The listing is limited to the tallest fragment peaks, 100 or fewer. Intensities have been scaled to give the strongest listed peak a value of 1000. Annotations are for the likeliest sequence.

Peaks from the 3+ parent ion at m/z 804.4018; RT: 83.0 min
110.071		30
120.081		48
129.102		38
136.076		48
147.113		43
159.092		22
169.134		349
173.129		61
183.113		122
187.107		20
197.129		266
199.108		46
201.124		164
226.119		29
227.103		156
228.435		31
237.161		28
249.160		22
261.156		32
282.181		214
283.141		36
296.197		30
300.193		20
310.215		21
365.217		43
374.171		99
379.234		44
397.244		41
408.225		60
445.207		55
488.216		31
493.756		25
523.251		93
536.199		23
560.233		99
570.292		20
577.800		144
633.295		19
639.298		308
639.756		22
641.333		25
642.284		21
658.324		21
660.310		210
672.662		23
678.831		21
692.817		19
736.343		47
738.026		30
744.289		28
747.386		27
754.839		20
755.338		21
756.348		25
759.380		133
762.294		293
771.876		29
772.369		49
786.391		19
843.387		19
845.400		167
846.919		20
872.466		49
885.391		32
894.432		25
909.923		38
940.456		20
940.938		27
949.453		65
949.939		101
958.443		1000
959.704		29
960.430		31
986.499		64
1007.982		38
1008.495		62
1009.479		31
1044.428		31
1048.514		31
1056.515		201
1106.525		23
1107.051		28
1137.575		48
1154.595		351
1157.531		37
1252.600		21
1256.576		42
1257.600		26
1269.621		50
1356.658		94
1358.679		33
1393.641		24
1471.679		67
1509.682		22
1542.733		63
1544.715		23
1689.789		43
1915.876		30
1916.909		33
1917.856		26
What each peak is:
imm(H) 110.071
imm(F) 120.081
y1-H2O 129.102
y1 147.113
internal VP-CO 169.134
a2 173.129
b2-H2O 183.113
internal SV 187.107
internal VP 197.129
internal PE-CO 199.108
b2 201.124
internal PE 227.103
y2 261.156
b3-H2O 282.181
internal PAN 283.141
internal VPV 296.197
b3 300.193
internal PEF 374.171
b4-H2O 379.234
b4 397.244
y3 408.225
internal PEFA 445.207
y8++ 493.756
y4 523.251
internal PEFAD 560.233
internal PVPEF 570.292
y10++ 577.800
internal PVPEFA 641.333
y5 660.310
y12++ 678.831
y13++ 736.343
y6 759.380
y15++ 845.400
y7 872.466
y16++ 909.923
y17-H2O++ 949.453
y17-NH3++ 949.939
y17++ 958.443
y8 986.499
y18++ 1007.982
y19++ 1056.515
y10-NH3 1137.575
y10 1154.595
y11-NH3 1252.600
b12 1257.600
y11 1269.621
y12 1356.658
y13 1471.679
y14 1542.733
y15 1689.789
y17 1915.876
Candidate: ISVPVPEFADSDPANIVHDFNK
Match confidence: confident, 99%
PTMs: none
Backbone bonds with an ion: 19 of 21
Protein: Integral membrane protein 2B (Itm2b, Q5XIE8)
Residues: 130-151
Organism: Rattus norvegicus
Precursor neutral mass: 2410.184 Da
Specificity: one end was not made by the enzyme
Residues whose order the peaks leave open: I1-S2, P13-A14

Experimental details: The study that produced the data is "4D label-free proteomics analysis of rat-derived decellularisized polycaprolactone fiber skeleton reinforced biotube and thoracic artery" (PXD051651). This one is from Rattus norvegicus. Sample conditions: material: decellularized polycaprolactone fiber reinforced biotube. Digestion protease: trypsin. Run on Orbitrap Fusion, fragmented with HCD.